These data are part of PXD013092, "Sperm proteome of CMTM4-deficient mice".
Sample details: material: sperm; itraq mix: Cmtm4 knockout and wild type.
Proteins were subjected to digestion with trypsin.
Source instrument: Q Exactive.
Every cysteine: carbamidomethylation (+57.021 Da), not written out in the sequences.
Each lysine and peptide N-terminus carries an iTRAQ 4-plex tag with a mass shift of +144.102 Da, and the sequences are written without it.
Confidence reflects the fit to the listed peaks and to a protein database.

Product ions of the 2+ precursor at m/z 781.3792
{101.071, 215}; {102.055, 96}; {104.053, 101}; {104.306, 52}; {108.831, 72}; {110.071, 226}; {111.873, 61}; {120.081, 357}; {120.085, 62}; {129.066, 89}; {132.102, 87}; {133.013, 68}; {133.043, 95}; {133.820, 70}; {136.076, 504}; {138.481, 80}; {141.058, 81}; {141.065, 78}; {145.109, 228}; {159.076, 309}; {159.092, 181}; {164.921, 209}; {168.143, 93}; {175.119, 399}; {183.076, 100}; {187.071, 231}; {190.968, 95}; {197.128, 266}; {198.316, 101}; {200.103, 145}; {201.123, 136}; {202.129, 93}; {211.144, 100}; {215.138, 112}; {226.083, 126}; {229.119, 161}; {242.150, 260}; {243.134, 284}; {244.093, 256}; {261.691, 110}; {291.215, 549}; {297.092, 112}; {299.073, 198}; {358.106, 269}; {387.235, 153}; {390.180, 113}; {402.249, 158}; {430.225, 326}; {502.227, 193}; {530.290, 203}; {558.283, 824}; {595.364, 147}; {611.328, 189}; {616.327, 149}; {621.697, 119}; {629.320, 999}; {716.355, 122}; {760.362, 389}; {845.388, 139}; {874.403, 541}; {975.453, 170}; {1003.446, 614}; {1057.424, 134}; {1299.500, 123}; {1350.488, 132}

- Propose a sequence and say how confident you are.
  1) GPMQAMNEIDAQL, near certain

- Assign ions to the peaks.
  immonium Q	101.07
immonium E	102.06
immonium M	104.05
y1	132.10
tag ion	145.11
b1	202.13
y2-18	242.15
y2-17	243.13
b3	430.23
a4	530.29
b4	558.28
b5	629.32
b6	760.36
b7	874.40
a8	975.45
b8	1003.45

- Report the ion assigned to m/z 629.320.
  m/z: 629.320 | Ion: b5 | Description: the first 5 residues (GPMQA), charge 1+

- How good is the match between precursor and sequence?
  The expected m/z is 781.3772, making the error +2.6 ppm.

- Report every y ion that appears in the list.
  y1.